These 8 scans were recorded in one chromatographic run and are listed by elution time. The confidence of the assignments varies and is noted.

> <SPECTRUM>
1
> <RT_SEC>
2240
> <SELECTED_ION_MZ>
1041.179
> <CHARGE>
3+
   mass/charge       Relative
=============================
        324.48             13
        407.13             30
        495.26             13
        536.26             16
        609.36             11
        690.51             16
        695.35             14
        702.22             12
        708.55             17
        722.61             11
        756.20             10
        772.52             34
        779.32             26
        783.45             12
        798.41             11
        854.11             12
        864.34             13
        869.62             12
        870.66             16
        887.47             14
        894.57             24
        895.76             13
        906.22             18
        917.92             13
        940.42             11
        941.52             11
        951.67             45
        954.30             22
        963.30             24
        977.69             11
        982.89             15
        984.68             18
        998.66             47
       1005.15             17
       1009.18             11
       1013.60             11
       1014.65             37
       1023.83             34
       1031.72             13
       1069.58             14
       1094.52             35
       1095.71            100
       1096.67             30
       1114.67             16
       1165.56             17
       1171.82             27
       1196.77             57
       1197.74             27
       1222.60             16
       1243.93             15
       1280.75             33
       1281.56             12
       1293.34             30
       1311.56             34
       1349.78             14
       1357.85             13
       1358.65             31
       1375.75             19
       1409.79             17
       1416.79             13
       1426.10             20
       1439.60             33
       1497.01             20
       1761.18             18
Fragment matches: 772.52 (y6); 998.66 (y8); 1095.71 (y9); 1196.77 (y10); 1311.56 (y11); 1497.01 (y13); 1171.82 (y21++); 1293.34 (y24++); 1357.85 (y25++); 1426.10 (y26++); 407.13 (b4); 536.26 (b5); 708.55 (b7); 779.32 (b8); 894.57 (b9); 1094.52 (b11); 1165.56 (b12); 1280.75 (b13); 1409.79 (b14); 963.30 (b19++); 1013.60 (b20++); 1069.58 (y19-H2O++); 690.51 (b7-H2O); 1439.60 (b27++ or y12); 895.76 (b9 iso1); 1096.67 (y9 iso1); 1197.74 (y10 iso1); 1281.56 (b13 iso1)
Putative peptide: GIVHETAADAEADEKSGKDTPPEWTIQPK selected as M+1
Probability: 99%
Explained intensity: 57%
Taxon: Cutibacterium granulosum

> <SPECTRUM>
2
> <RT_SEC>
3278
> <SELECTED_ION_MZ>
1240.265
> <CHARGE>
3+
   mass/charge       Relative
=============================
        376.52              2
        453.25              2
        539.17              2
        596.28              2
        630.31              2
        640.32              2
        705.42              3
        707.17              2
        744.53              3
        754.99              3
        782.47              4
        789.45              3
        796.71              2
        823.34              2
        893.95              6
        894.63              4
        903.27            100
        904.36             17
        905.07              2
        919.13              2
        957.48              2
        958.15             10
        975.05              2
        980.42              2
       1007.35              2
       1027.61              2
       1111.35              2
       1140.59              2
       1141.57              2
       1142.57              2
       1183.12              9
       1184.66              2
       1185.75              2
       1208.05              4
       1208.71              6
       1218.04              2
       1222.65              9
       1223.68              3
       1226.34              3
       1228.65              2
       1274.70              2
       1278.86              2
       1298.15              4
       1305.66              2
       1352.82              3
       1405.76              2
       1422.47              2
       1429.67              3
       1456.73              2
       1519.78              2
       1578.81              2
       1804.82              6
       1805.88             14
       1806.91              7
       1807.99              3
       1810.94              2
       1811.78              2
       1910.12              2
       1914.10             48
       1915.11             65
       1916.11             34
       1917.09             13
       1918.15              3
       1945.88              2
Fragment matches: -
Putative peptide: no confident match

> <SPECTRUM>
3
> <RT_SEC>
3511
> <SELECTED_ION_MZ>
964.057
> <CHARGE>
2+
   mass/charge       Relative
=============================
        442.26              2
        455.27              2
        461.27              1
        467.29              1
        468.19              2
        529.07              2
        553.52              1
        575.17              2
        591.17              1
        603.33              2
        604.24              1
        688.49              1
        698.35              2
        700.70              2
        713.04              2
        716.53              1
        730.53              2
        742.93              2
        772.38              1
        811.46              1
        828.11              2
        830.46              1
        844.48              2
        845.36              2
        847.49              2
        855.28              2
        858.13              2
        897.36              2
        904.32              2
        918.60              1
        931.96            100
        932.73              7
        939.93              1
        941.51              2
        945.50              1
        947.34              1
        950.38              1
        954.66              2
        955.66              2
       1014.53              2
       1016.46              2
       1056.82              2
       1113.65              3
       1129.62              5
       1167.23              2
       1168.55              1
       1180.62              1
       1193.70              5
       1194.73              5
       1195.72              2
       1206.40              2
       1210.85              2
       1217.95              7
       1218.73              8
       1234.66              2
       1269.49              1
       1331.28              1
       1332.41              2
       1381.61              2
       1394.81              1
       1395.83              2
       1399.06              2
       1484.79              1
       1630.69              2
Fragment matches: 1113.65 (y9); 603.33 (b6); 1193.70 (y10-NH3); 604.24 (b6 iso1)
Putative peptide: IYGLGVIPIPTNRPM[Oxidation]IR selected as M+1
Probability: 60%

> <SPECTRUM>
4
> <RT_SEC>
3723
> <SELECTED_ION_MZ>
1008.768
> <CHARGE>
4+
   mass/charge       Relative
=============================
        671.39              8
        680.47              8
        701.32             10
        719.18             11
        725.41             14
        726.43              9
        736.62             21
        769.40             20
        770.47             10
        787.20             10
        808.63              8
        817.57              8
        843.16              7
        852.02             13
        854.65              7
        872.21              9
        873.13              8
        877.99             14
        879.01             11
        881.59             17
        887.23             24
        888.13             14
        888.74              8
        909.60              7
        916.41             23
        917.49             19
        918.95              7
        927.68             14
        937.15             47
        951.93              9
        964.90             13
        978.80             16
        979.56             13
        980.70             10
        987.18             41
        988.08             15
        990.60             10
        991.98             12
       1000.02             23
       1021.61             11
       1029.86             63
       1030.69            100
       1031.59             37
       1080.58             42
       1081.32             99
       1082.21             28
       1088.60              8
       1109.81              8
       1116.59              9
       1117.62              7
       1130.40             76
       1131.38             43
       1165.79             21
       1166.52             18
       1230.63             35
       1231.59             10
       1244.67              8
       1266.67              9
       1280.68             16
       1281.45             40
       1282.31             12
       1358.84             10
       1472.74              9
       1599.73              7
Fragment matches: 680.47 (y5); 817.57 (y6); 881.59 (y14++); 1029.86 (y17++); 1080.58 (y18++); 1130.40 (y19++); 1165.79 (y20++); 1280.68 (y22++); 1472.74 (b13); 852.02 (b15++); 937.15 (b17++)
Putative peptide: IRQDN[Deamidated]AAFLSQNITEAVTPTVPEGYVHVYHQYTIR
Probability: 35%
Other contenders: IRQ[Deamidated]DNAAFLSQNITEAVTPTVPEGYVHVYHQYTIR, 20%; IRQDNAAFLSQN[Deamidated]ITEAVTPTVPEGYVHVYHQYTIR, 10%; IRQDNAAFLSQNITEAVTPTVPEGYVHVYHQYTIR selected as M+1, 5%

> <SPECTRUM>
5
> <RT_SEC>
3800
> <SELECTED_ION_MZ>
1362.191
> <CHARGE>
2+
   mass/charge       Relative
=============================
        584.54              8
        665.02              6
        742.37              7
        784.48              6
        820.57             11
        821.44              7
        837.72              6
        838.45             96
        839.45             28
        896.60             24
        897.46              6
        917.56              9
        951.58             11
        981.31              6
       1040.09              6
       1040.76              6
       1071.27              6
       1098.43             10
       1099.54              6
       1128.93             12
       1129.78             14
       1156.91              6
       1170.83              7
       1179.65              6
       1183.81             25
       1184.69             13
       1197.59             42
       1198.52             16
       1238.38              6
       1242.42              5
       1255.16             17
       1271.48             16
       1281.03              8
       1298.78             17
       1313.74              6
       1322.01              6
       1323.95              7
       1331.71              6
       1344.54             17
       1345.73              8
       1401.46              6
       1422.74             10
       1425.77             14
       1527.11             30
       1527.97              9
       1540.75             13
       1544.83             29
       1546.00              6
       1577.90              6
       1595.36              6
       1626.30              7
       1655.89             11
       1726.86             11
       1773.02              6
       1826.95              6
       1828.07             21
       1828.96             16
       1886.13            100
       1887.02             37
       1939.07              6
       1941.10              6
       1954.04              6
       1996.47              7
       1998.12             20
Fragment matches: 838.45 (y7); 951.58 (y8); 1098.43 (y9); 1197.59 (y10); 1425.77 (y12); 1540.75 (y13); 1655.89 (y14); 1726.86 (y15); 1828.07 (y16); 1941.10 (y17); 1998.12 (y18); 584.54 (b6); 896.60 (b10); 1183.81 (b13); 1298.78 (b14); 1527.11 (b16); 1773.02 (b18); 1886.13 (b19); 820.57 (y7-H2O); 1179.65 (y10-H2O); 1040.76 (a12); 839.45 (y7 iso1); 897.46 (b10 iso1); 1099.54 (y9 iso1); 1184.69 (b13 iso1); 1198.52 (y10 iso1); 1527.97 (b16 iso1); 1828.96 (y16 iso1); 1887.02 (b19 iso1)
Putative peptide: AKEAIAAAGITADDLDVFIPHQAN[Deamidated]DR
Probability: 55%
Other contenders: AKEAIAAAGITADDLDVFIPHQ[Deamidated]ANDR, 35%
These differ only in where the modification sits.

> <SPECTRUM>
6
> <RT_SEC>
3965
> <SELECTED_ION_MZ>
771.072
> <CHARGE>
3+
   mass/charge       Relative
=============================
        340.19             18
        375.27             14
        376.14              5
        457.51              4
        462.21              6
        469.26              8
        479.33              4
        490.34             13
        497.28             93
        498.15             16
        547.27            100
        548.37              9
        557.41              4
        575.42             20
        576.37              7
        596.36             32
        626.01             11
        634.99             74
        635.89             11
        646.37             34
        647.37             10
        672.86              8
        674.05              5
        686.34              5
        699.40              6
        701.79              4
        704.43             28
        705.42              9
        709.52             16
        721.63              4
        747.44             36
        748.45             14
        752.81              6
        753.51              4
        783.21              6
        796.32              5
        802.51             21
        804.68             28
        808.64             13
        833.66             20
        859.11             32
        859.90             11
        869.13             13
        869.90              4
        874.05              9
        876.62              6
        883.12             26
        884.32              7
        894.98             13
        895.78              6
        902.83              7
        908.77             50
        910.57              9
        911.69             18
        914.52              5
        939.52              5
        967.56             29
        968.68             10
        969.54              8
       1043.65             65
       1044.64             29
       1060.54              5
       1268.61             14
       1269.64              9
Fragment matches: 375.27 (y3); 490.34 (y4); 547.27 (y5); 646.37 (y6); 747.44 (y7); 910.57 (y8); 967.56 (y9); 1268.61 (y12); 634.99 (y12++); 699.40 (y13++); 804.68 (y15++); 869.13 (y16++); 462.21 (b4); 575.42 (b5); 704.43 (b6); 914.52 (b8); 1043.65 (b9); 672.86 (b12++); 783.21 (b14++); 833.66 (b15++); 883.12 (b16++); 911.69 (b17++); 626.01 (y12-H2O++); 557.41 (b5-H2O); 686.34 (b6-H2O); 874.05 (b16-H2O++); 376.14 (y3 iso1); 548.37 (y5 iso1); 576.37 (b5 iso1); 647.37 (y6 iso1); 705.42 (b6 iso1); 748.45 (y7 iso1); 968.68 (y9 iso1); 1044.64 (b9 iso1); 1269.64 (y12 iso1)
Putative peptide: SKFVIEPLEPGFGYTVGN[Deamidated]SLR
Probability: 95%
Explained intensity: 63%
Taxon: Cutibacterium granulosum

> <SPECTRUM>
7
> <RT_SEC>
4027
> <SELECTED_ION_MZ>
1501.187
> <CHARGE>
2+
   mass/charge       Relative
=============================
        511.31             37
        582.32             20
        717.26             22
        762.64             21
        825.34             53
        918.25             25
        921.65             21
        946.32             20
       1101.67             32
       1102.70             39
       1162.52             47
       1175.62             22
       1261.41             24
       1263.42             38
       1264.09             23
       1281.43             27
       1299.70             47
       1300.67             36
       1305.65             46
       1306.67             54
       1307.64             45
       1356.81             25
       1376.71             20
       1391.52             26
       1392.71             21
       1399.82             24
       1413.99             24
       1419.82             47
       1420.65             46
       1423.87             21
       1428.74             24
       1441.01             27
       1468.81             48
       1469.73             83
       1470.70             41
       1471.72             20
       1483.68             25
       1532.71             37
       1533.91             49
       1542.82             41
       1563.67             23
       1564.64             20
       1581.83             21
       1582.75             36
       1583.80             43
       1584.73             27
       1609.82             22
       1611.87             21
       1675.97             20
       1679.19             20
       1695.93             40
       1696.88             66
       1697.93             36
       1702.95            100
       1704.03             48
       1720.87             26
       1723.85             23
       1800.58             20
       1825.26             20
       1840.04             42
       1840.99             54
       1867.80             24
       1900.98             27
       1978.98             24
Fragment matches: 511.31 (y5); 582.32 (y6); 825.34 (y9); 1101.67 (y11); 1305.65 (y13); 1468.81 (b13); 1581.83 (b14); 1563.67 (b14-H2O); 1723.85 (a16); 1564.64 (b14-H2O iso1)
Putative peptide: ITFDTSDDEHHGILLGFFEGGEASGYGK selected as M+2
Probability: 80%

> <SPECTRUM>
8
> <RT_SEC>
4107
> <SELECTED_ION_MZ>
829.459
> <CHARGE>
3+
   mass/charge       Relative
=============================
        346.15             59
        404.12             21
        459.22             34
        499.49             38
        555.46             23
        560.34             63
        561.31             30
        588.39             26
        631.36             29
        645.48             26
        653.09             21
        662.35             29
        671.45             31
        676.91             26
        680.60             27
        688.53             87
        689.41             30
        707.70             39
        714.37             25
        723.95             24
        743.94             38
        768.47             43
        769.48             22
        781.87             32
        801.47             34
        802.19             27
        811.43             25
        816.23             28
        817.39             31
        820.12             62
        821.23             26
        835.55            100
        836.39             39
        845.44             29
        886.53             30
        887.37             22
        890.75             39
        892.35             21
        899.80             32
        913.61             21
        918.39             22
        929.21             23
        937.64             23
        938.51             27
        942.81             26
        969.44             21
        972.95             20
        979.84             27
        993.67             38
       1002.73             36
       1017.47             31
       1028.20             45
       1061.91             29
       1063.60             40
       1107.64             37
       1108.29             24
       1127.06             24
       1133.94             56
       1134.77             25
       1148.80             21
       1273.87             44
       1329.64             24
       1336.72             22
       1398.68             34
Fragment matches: 346.15 (y3); 459.22 (y4); 560.34 (y5); 631.36 (y6); 688.53 (y7); 835.55 (y8); 1133.94 (y11); 801.47 (y16++); 1002.73 (y20++); 676.91 (b13++); 899.80 (b17++); 1061.91 (b21-H2O++); 561.31 (y5 iso1); 689.41 (y7 iso1); 836.39 (y8 iso1); 1134.77 (y11 iso1)
Putative peptide: RVLLVSTDPASNVAQVFGATIGNR selected as M+1
Probability: 85%
Explained intensity: 34%
Taxon: Cutibacterium granulosum

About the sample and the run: Origin (species): Cutibacterium granulosum DSM 20700. Proteolysis was carried out with trypsin. The instrument in this experiment was Orbitrap Fusion Lumos; ions were fragmented by CID. Low-resolution MS/MS; allow 0.5 m/z on fragment masses.